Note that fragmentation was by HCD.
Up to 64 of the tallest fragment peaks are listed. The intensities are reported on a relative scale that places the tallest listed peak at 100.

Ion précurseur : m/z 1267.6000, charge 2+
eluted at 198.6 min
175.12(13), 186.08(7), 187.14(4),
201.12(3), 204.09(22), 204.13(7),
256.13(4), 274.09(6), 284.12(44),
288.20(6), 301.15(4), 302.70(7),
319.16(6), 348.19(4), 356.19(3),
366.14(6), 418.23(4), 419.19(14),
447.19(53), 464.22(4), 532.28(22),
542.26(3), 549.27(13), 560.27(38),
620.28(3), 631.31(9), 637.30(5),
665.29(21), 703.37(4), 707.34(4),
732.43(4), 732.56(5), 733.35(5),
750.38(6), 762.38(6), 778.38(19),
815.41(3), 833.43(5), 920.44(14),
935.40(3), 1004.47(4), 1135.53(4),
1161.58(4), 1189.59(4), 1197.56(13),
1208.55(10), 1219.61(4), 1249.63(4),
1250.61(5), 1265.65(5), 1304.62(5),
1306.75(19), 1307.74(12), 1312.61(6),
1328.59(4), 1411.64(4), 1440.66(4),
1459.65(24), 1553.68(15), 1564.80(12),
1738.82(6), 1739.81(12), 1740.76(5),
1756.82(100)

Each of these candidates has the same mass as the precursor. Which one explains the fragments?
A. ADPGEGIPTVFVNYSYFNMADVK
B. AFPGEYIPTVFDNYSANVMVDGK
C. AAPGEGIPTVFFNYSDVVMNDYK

B = AFPGEYIPTVFDNYSANVMVDGK. Ion types: b and y; matched: 1 for A, 12 for B and 1 for C.

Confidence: 99%
Peak assignments:
- 204.13: y2
- 284.12: int. PGE
- 301.15: y3-H2O
- 319.16: y3
- 418.23: y4
- 447.19: int. PGEY
- 549.27: y5
- 560.27: int. PGEYI
- 631.31: y6-NH3
- 637.30: a6
- 665.29: b6
- 750.38: a7
- 762.38: y7
- 778.38: b7
- 815.41: y8-H2O
- 833.43: y8
- 920.44: y9
- 1197.56: y11
- 1459.65: y13
- 1738.82: y16-H2O
- 1739.81: y16-NH3
- 1756.82: y16